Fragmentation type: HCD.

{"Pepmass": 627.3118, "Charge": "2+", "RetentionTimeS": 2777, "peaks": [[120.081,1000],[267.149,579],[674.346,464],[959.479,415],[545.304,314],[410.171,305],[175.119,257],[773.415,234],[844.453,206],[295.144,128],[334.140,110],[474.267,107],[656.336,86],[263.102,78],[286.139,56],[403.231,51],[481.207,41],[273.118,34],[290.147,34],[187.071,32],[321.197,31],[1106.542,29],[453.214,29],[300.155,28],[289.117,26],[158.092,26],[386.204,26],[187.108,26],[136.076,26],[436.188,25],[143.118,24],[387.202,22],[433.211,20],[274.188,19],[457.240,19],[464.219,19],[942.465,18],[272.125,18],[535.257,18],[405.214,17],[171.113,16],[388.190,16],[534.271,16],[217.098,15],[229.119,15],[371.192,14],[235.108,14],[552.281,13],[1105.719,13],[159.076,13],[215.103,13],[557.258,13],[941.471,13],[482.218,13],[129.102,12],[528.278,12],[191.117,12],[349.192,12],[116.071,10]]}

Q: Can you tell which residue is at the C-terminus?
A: R, arginine.

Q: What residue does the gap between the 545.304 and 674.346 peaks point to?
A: The difference is 129.042, which corresponds to glutamate (E), residue mass 129.043.

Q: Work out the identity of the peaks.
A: 175.119 (y1), 290.147 (y2), 403.231 (y3), 474.267 (y4), 545.304 (y5), 674.346 (y6), 773.415 (y7), 844.453 (y8), 959.479 (y9), 1106.542 (y10), 295.144 (b2), 410.171 (b3), 481.207 (b4), 158.092 (y1-NH3), 273.118 (y2-NH3), 386.204 (y3-NH3), 457.240 (y4-NH3), 528.278 (y5-NH3), 656.336 (y6-H2O), 941.471 (y9-H2O), 267.149 (a2), 453.214 (a4), 143.118 (int. AV-CO), 159.076 (int. DA-CO), 171.113 (int. AV), 187.071 (int. DA), 229.119 (int. VE), 235.108 (int. FD-CO), 263.102 (int. FD), 272.125 (int. EAA), 286.139 (int. DAV), 300.155 (int. AVE), 334.140 (int. FDA), 371.192 (int. AVEA), 433.211 (int. FDAV), 120.081 (imm. F)

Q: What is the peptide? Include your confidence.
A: FFDAVEAALDR
Certainty: very high
Competing matches: none close

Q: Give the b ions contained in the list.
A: b2, b3 and b4.

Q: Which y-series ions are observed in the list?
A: y1, y2, y3, y4, y5, y6, y7, y8, y9 and y10.

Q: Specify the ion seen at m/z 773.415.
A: Ion y7 is the peak at m/z 773.415: the last 7 residues (VEAALDR), charge 1+.